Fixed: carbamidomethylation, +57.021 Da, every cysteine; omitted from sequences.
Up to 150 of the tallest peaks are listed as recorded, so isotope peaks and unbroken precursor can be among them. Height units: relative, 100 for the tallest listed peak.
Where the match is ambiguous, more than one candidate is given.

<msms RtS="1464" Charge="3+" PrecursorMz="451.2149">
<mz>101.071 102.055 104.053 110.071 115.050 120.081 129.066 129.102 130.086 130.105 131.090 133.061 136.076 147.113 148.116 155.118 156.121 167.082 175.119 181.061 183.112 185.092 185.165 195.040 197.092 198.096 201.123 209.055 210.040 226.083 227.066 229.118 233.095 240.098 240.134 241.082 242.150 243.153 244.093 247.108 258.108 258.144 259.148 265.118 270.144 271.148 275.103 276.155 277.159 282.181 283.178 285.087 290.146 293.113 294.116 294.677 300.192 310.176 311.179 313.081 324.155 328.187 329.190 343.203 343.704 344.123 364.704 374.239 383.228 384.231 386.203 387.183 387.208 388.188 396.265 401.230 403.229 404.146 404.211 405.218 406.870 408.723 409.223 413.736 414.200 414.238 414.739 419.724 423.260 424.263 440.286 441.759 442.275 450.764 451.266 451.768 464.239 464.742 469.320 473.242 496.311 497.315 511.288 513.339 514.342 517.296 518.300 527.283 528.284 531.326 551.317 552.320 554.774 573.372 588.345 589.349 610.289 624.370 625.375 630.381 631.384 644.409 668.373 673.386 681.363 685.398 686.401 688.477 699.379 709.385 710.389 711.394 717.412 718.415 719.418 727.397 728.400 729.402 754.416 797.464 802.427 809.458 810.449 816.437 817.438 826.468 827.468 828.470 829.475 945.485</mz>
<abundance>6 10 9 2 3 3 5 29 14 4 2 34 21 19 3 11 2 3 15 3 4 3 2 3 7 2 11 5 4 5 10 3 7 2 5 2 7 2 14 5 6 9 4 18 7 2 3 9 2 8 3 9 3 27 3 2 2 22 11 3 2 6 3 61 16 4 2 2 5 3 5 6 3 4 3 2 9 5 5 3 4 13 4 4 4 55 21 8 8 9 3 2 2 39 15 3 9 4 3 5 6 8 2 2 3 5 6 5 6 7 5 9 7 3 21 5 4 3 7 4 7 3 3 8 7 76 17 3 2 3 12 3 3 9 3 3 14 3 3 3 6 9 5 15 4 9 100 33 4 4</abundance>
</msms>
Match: DQYEMPGKLDR
Match confidence: 0.99
Modified residues: none
Monoisotopic mass: 1350.6238 Da
Matched intensity: 30%
Bonds covered: 9 of 10
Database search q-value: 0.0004
Residues the ladder does not order: D1-Q2
Ion assignments: 175.119 -> y1, 290.146 -> y2, 403.229 -> y3, 531.326 -> y4, 588.345 -> y5, 294.677 -> y5²⁺, 685.398 -> y6, 343.203 -> y6²⁺, 816.437 -> y7, 408.723 -> y7²⁺, 945.485 -> y8, 473.242 -> y8²⁺, 554.774 -> y9²⁺, 244.093 -> b2, 386.203 -> y3-NH3, 668.373 -> y6-NH3, 464.239 -> y8-H2O²⁺, 610.289 -> y10-NH3²⁺, 226.083 -> b2-H2O, 227.066 -> b2-NH3, 283.178 -> int PGK, 511.288 -> int PGKLD, 101.071 -> imm(Q), 102.055 -> imm(E), 104.053 -> imm(M), 136.076 -> imm(Y), 343.704 -> y6²⁺ isotope, 387.208 -> y3-NH3 isotope, 409.223 -> y7²⁺ isotope, 464.742 -> y8-H2O²⁺ isotope, 589.349 -> y5 isotope, 686.401 -> y6 isotope, 817.438 -> y7 isotope

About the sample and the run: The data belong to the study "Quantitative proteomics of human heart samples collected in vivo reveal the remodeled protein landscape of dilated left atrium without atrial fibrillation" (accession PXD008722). The material is from Homo sapiens. The sample: material: right atrium biopsy; clinical group: mitral valve regurgitation; fraction: 7. Digestion protease: trypsin. Instrument used: Q Exactive. Fragmentation used: HCD.